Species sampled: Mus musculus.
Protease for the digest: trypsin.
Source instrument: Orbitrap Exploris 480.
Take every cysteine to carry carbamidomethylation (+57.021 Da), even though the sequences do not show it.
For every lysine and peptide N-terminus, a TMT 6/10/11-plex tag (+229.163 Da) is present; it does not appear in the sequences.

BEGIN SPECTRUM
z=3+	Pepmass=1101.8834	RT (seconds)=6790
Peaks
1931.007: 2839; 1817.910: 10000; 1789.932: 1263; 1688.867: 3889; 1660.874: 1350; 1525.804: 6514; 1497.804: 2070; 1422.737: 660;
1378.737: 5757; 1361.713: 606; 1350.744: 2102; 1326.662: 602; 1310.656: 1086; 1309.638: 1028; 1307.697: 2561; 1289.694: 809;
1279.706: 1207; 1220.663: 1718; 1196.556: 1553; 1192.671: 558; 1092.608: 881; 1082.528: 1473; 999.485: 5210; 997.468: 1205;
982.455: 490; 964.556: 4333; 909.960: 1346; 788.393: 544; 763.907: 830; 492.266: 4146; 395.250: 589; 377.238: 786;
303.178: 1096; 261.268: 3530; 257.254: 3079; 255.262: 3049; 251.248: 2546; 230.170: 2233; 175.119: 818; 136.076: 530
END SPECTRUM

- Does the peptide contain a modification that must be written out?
  Yes. Modification list: deamidation on N2 and oxidation on M15.

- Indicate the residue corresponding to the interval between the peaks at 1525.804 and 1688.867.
  gap=163.063; residue=tyrosine (Y); residue mass=163.063

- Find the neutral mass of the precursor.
  A neutral mass of 3302.628 Da follows from (m/z − 1.00728) × 3.

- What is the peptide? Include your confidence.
  FN[+0.9840]KDQQSAFYEILNM[+15.9949]PNLNEEQR (0.99)

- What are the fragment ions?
  136.08 [Imm-Y]; 175.12 [y1+]; 230.17 [tag ion]; 303.18 [y2+]; 377.24 [b1+]; 492.27 [b2+]; 788.39 [y6+]; 964.56 [b4+]; 982.46 [y8-NH3+]; 999.49 [y8+]; 1082.53 [y9-CH4SO+]; 1092.61 [b5+]; 1192.67 [a6+]; 1220.66 [b6+]; 1279.71 [a7+]; 1289.69 [b7-H2O+]; 1307.70 [b7+]; 1350.74 [a8+]; 1361.71 [b8-NH3+]; 1378.74 [b8+]; 1422.74 [y12-CH4SO+]; 1497.80 [a9+]; 1525.80 [b9+]; 1660.87 [a10+]; 1688.87 [b10+]; 1817.91 [b11+]; 1931.01 [b12+]

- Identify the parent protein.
  Immunoglobulin G-binding protein A (spa, P38507, Staphylococcus aureus), residues 100 to 122.